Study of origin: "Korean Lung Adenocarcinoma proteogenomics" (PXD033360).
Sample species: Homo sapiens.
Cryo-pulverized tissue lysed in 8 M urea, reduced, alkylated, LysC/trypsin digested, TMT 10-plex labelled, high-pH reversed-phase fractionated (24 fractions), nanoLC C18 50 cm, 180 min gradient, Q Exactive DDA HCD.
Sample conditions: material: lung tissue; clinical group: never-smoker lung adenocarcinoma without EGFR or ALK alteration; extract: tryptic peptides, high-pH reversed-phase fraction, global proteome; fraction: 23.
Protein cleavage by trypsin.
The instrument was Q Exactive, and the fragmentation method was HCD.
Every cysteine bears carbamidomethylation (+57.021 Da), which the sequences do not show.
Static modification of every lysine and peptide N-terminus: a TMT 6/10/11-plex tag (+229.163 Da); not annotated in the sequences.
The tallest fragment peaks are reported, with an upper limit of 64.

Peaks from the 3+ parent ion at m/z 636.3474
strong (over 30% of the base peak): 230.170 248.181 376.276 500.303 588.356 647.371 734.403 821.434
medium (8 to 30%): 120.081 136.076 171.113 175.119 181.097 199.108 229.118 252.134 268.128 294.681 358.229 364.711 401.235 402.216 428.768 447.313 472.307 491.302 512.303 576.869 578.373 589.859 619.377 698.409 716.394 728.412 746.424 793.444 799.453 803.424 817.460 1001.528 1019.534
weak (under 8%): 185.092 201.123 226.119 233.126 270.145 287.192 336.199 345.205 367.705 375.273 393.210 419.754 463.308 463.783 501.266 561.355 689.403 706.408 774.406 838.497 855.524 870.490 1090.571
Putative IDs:
#1 GNVFSSPTAAGTPN(+0.98)K	firm, 99%
Molecular formula: C78[13C]8H137N19[15N]2O27
Theoretical neutral mass: 1906.0202 Da
Share of listed intensity explained: 74%
Protein match: Caldesmon (CALD1, Q05682)
Organism: Homo sapiens
Labelled peaks:
F immonium 120.081
internal PT-CO 171.113
internal PT-H2O 181.097
internal SP 185.092
internal PT 199.108
intact tag 230.170
internal PTA-H2O 252.134
internal PTA 270.145
b1+ 287.192
y3++ 294.681
y4-H2O++ 336.199
y4++ 345.205
y5-H2O++ 364.711
y1+ 376.276
b2+ 401.235
a3+ 472.307
y2+ 491.302
b3+ 500.303
y3+ 588.356
a4+ 619.377
b4+ 647.371
y4+ 689.403
a5+ 706.408
b5-H2O+ 716.394
y5-H2O+ 728.412
b5+ 734.403
y5+ 746.424
a6+ 793.444
y6-H2O+ 799.453
b6-H2O+ 803.424
y6+ 817.460
b6+ 821.434
y7-H2O+ 870.490
b8-H2O+ 1001.528
b8+ 1019.534
b9+ 1090.571